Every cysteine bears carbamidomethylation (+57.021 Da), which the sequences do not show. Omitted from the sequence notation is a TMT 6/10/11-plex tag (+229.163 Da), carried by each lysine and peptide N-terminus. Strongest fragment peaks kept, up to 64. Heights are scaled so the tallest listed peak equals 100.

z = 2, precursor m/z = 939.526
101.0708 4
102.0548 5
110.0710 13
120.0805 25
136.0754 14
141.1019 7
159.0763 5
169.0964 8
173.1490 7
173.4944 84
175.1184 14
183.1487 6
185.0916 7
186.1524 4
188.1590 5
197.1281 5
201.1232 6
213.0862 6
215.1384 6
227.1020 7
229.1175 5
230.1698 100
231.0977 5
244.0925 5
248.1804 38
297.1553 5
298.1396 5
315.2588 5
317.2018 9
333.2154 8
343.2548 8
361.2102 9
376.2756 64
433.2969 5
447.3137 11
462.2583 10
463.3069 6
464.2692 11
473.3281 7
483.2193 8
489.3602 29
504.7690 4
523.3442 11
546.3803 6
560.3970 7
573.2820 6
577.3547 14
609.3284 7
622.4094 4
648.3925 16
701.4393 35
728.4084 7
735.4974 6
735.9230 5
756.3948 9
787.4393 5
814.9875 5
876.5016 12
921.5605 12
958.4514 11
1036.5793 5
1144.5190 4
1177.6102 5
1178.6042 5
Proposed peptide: SFLALDWDPDLK 0.99
Theoretical neutral mass: 1877.0340 Da; Bond coverage: 8 of 11; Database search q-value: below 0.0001; Precursor neutral mass: 1877.037 Da; Stretches of unproven order: L5-D6, W7-D8, P9-D10
Identified fragments:
ion	m/z
F immonium	120.08
tag ion	230.17
b1	317.20
y1	376.28
b2	464.27
y2	489.36
b3	577.35
b4	648.39
y4	701.44
b6	876.50
b8	1177.61
b8 iso1	1178.60
Probably mixed in: MTFFSDGELVFK (2+), giving b2 462.26, y2 523.34, b3 609.33, y3 622.41, y4 735.50, b4 756.39, y6 921.56, b6 958.45, b8 1144.52

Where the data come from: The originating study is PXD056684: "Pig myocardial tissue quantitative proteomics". Species sampled: Sus scrofa domesticus. The sample: strain: Large White; material: myocardial tissue. enzyme=trypsin. Mass spectrometer: Orbitrap Fusion. Fragmentation method: HCD.